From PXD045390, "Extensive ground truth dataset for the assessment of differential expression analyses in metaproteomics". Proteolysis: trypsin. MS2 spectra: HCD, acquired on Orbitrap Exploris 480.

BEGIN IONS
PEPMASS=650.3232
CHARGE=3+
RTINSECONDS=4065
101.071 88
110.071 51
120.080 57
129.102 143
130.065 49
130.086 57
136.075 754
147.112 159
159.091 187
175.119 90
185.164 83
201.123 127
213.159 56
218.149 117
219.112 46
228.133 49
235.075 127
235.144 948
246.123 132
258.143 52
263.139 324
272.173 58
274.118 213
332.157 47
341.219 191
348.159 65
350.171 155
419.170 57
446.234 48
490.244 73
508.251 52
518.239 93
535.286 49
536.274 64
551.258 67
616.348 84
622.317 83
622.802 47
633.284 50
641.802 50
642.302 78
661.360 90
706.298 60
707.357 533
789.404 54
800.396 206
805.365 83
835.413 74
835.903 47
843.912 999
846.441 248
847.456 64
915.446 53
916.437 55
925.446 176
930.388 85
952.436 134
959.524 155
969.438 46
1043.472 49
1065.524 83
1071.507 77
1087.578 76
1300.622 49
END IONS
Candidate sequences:
1) VYSWIGGDRPSDVANNAK 99%
Mods: none | Molecular formula: C85H129N25O28 | Monoisotopic mass: 1947.9439 Da | Error: +2.0 ppm | Share of listed intensity explained: 65% | Precursor neutral mass: 1947.948 Da | Residues the ladder does not order: G6-D8, P10-A14
Interpreted peaks: 129.102 -> y1-H2O+, 130.086 -> y1-NH3+, 136.075 -> immonium Y, 147.112 -> y1+, 159.091 -> immonium W, 201.123 -> y2-NH3+, 218.149 -> y2+, 228.133 -> internal-IGG, 235.144 -> a2+, 246.123 -> internal-SW-CO, 263.139 -> b2+, 274.118 -> internal-SW, 332.157 -> b3-H2O+, 350.171 -> b3+, 446.234 -> y4+, 518.239 -> b4-H2O+, 536.274 -> y10++, 642.302 -> y13-NH3++, 707.357 -> y14++, 800.396 -> y15++, 843.912 -> y16++, 915.446 -> y9+, 916.437 -> y17-H2O++, 925.446 -> y17++, 1300.622 -> y13+